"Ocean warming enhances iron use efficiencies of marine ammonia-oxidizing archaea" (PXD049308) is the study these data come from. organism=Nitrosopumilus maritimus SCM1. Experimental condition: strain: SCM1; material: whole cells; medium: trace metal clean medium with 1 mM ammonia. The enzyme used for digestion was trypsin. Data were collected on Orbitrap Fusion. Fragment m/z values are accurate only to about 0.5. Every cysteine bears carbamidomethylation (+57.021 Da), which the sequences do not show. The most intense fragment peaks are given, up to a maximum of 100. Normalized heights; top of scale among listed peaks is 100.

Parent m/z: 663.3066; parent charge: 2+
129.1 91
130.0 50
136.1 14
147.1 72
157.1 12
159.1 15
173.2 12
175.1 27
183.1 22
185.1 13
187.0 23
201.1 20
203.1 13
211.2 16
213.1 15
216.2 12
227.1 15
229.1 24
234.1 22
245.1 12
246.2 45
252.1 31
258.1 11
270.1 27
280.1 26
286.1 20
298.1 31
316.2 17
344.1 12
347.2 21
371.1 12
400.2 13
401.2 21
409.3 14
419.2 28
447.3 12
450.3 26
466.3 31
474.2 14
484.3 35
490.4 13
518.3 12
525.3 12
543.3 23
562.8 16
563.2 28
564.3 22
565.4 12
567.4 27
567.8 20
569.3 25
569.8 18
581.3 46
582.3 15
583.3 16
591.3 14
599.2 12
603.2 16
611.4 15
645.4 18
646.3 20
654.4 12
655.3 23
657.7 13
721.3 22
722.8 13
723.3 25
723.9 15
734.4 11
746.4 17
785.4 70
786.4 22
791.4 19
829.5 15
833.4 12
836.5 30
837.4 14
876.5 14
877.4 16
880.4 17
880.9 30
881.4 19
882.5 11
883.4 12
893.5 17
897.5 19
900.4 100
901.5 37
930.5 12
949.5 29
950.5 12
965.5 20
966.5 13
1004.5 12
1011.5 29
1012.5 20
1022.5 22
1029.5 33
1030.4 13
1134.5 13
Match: DSTEM[+15.9949]YVHLSK - high
Formula: C56H88N14O21S | Calculated mass: 1324.5969 Da | Error: +1.3 ppm | Share of listed intensity explained: 19% | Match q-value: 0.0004 | Protein match: FeS assembly protein SufB (Nmar_0495, A9A1A5) | Protein positions: 17-27 | Precursor neutral mass: 1324.599 Da | Order not shown by the fragments: D1-S2
Annotated peaks: [(147.1, "y1+"), (234.1, "y2+"), (347.2, "y3+"), (484.3, "y4+"), (583.3, "y5+"), (746.4, "y6+"), (893.5, "y7+"), (1022.5, "y8+"), (203.1, "b2+"), (129.1, "y1-H2O+"), (216.2, "y2-H2O+"), (185.1, "b2-H2O+"), (286.1, "b3-H2O+"), (175.1, "a2+"), (654.4, "p-H2O++"), (136.1, "immonium Y")]